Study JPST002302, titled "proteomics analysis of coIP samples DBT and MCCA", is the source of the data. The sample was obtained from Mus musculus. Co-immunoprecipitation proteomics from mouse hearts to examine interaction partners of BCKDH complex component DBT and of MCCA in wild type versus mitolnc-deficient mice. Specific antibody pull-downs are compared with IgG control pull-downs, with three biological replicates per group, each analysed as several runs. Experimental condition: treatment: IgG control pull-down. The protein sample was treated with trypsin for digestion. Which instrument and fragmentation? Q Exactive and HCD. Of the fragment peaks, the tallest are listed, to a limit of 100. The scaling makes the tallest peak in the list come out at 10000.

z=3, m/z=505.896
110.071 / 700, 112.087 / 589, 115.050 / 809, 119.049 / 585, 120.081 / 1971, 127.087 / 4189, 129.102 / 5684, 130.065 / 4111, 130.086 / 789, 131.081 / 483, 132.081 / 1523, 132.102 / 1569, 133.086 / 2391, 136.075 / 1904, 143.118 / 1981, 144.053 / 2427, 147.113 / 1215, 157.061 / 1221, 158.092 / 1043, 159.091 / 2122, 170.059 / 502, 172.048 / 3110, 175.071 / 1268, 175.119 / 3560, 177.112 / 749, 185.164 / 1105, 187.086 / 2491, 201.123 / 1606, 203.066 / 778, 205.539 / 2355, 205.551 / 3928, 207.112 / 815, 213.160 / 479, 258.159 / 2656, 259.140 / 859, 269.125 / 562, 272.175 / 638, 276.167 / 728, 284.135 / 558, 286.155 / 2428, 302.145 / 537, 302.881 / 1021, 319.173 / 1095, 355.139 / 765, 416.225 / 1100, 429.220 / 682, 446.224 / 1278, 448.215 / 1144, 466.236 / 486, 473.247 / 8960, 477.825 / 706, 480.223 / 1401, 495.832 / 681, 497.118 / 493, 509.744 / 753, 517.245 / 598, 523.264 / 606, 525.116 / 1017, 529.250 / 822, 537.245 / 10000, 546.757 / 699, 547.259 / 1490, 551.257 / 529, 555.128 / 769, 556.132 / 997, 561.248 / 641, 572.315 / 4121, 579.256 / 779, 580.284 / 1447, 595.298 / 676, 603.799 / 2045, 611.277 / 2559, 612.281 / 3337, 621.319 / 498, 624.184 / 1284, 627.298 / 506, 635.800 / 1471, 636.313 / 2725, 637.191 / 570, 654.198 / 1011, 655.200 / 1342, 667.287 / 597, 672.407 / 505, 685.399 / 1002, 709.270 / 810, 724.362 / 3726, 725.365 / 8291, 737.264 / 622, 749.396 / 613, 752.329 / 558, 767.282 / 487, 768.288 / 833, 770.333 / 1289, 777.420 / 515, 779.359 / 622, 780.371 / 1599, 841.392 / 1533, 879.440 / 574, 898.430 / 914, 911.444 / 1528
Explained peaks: [(175.119, "y1 +R"), (276.167, "y2 +T"), (480.223, "y4 +GM(ox)"), (537.245, "y5 +G"), (269.125, "y5++"), (636.313, "y6 +V"), (749.396, "y7 +L"), (203.066, "b2 +SD"), (555.128, "b5 +IGE(fe)"), (654.198, "b6 +V"), (767.282, "b7 +I"), (158.092, "y1-NH3"), (258.159, "y2-H2O"), (259.140, "y2-NH3"), (416.225, "y4-CH4SO"), (473.247, "y5-CH4SO"), (572.315, "y6-CH4SO"), (685.399, "y7-CH4SO"), (175.071, "a2"), (112.087, "imm R-NH3")]
Rank 1: SDIGEVILVGGM(ox)TR plus an iron(III) ion in place of three protons (+52.911 Da), site not determined
Certainty: 0.90
Protein match: Stress-70 protein, mitochondrial (Hspa9, P38647)
Residues: 378-391